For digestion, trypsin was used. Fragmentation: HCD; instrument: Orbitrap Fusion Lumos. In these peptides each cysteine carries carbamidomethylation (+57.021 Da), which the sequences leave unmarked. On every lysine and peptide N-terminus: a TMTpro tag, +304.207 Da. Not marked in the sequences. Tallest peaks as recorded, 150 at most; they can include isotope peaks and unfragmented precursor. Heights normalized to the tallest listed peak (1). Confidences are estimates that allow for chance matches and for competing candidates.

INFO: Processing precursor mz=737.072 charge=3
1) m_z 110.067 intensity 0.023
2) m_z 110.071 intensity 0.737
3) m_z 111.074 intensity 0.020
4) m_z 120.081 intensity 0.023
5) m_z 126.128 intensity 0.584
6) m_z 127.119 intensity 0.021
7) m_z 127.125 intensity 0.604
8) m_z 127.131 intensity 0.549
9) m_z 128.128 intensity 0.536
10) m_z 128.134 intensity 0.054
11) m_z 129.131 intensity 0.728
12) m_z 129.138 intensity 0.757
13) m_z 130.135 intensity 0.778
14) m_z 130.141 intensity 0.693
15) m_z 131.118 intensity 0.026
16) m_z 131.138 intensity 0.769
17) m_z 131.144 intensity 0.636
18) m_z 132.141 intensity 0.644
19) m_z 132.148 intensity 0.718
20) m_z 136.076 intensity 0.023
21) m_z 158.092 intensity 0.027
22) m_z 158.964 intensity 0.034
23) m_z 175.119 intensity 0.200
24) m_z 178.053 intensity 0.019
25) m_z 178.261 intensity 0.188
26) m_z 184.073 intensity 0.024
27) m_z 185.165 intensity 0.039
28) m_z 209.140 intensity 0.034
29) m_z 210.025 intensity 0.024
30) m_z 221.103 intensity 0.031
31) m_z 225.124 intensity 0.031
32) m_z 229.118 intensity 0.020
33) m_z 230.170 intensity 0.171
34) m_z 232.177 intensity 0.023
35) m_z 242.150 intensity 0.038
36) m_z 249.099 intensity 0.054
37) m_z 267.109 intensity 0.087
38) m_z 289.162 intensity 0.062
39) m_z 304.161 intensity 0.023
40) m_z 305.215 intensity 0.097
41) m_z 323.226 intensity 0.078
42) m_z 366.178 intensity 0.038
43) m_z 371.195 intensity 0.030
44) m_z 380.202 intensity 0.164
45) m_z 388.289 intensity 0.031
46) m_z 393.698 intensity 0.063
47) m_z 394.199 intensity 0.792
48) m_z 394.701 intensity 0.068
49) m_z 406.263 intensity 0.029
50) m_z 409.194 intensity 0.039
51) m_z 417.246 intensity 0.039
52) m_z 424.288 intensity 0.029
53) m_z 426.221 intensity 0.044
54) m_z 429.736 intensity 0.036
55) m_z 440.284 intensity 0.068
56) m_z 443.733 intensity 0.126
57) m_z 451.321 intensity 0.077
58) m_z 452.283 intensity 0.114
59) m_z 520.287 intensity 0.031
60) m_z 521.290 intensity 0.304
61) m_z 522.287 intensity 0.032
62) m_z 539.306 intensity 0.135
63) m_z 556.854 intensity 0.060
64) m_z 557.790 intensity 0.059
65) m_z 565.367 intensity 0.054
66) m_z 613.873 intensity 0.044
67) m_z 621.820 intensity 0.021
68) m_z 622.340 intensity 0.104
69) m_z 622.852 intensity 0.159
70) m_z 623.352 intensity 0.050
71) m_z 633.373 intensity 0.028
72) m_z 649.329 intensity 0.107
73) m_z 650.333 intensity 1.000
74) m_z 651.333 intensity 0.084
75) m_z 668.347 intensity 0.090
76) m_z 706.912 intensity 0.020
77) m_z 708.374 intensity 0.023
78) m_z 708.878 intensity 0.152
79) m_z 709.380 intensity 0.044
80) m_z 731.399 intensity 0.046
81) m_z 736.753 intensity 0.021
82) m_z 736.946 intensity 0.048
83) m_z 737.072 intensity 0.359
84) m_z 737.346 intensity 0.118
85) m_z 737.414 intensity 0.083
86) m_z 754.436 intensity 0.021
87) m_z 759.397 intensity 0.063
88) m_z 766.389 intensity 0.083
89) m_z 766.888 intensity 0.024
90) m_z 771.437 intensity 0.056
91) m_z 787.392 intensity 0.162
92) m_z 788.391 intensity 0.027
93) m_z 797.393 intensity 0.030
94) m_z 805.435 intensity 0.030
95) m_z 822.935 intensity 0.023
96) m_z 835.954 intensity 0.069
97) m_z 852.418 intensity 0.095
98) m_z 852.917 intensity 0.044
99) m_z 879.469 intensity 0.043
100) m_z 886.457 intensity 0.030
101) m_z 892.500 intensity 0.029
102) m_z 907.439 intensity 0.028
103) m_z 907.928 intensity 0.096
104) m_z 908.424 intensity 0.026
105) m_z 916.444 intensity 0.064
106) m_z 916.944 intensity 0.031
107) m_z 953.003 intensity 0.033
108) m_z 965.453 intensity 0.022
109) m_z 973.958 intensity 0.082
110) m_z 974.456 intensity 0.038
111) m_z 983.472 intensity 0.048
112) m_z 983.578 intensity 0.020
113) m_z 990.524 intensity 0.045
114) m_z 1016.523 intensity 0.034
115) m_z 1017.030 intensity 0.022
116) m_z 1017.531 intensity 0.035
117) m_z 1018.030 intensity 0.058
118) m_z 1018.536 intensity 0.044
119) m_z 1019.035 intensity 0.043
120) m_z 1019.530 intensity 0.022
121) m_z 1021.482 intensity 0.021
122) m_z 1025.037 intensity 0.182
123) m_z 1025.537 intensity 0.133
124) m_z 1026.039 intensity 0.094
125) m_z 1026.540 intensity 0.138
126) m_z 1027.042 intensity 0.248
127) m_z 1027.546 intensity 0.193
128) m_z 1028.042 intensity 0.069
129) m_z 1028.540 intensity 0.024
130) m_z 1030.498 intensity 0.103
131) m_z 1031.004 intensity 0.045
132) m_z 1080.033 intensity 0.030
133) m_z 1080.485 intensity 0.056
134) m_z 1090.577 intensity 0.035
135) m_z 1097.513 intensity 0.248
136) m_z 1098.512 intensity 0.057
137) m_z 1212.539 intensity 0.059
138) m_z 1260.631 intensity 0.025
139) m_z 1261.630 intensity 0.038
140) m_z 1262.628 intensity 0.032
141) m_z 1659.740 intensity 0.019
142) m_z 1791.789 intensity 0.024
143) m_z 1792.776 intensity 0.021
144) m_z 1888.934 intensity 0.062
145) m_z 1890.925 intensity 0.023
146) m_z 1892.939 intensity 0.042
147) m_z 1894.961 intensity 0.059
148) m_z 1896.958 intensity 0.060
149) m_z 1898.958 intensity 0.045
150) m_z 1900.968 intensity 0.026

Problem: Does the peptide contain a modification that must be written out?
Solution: No, there is none to report.

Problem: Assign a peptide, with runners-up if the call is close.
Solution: FIKDNWEELHNR (0.99)

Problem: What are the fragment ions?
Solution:
m/z 110.07: immonium H
m/z 111.07: immonium H iso1
m/z 120.08: immonium F
m/z 126.13: reporter
m/z 127.12: reporter
m/z 127.13: reporter
m/z 127.13: reporter
m/z 128.13: reporter
m/z 128.13: reporter
m/z 129.13: reporter
m/z 129.14: reporter
m/z 130.14: reporter
m/z 130.14: reporter
m/z 131.14: reporter
m/z 131.14: reporter
m/z 132.14: reporter
m/z 132.15: reporter
m/z 158.09: y1-NH3+
m/z 175.12: y1+
m/z 289.16: y2+
m/z 305.22: cleaved tag
m/z 409.19: y3-NH3+
m/z 424.29: a1+
m/z 426.22: y3+
m/z 452.28: b1+
m/z 539.31: y4+
m/z 556.85: b4++
m/z 565.37: b2+
m/z 613.87: b5++
m/z 650.33: y5-H2O+
m/z 651.33: y5-H2O+ iso1
m/z 668.35: y5+
m/z 706.91: b6++
m/z 731.40: p-NH3+++
m/z 737.07: p+++
m/z 771.44: b7++
m/z 797.39: y6+
m/z 835.95: b8++
m/z 879.47: y11++
m/z 892.50: b9++
m/z 965.45: y7-H2O+
m/z 983.47: y7+
m/z 1080.49: y8-NH3+
m/z 1097.51: y8+
m/z 1098.51: y8+ iso1
m/z 1212.54: y9+

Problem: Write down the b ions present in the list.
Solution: b1, b2, b4, b5, b6, b7, b8 and b9.

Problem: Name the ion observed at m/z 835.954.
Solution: The peak at m/z 835.954 is b8++: the first 8 residues (FIKDNWEE), charge 2+.

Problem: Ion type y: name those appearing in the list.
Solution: y1, y2, y3, y4, y5, y6, y7, y8, y9 and y11.